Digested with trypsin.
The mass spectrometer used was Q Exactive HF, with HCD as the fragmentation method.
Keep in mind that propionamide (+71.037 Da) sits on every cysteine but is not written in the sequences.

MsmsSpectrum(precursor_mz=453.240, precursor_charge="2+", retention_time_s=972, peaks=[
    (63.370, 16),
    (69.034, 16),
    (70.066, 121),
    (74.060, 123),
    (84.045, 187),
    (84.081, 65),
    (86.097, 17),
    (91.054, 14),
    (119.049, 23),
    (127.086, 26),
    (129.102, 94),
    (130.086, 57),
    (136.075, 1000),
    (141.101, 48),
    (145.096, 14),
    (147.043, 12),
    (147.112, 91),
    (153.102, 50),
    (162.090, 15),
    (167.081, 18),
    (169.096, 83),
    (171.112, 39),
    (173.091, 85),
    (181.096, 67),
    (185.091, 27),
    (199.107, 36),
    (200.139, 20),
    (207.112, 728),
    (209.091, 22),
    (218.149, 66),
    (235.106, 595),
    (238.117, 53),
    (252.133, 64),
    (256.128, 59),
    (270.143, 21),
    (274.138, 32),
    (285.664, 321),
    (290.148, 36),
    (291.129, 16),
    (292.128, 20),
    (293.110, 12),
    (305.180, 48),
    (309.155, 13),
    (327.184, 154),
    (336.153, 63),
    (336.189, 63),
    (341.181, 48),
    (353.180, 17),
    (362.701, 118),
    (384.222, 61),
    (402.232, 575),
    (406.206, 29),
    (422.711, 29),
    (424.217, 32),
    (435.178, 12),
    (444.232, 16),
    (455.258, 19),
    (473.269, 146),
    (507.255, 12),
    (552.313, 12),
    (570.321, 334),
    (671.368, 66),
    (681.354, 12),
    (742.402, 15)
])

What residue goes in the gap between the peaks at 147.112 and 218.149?
The residue mass of alanine (A) is 71.037, which matches the gap of 71.037.

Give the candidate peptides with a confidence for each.
YATPAPSAK
Chance of being right: 0.99

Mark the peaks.
136.075 is immonium Y, 207.112 is a2, 235.106 is b2, 402.232 is y4, 570.321 is y6, 285.664 is y6²⁺, 327.184 is y7-H2O²⁺, 473.269 is y5, 74.060 is immonium T, 70.066 is immonium P, 362.701 is y8-H2O²⁺, 129.102 is y1-H2O, 147.112 is y1, 173.091 is int(AT), 169.096 is int(PA), 181.096 is int(TP-H2O), 218.149 is y2, 671.368 is y7, 84.081 is immonium K-NH3, 252.133 is int(ATP-H2O), 336.189 is y7²⁺, 336.153 is b3, 384.222 is y4-H2O, 256.128 is int(APS), 130.086 is y1-NH3, 238.117 is int(APS-H2O), 341.181 is int(ATPA), 141.101 is int(PA-CO), 305.180 is y3, 171.112 is int(TP-CO), 199.107 is int(TP), 424.217 is int(PAPSA), 185.091 is int(PS), 270.143 is int(ATP), 200.139 is y2-H2O, 455.258 is y5-H2O, 167.081 is int(PS-H2O), 353.180 is int(PAPS), 444.232 is parent-H2O²⁺, 742.402 is y8, 145.096 is int(AT-CO), 552.313 is y6-H2O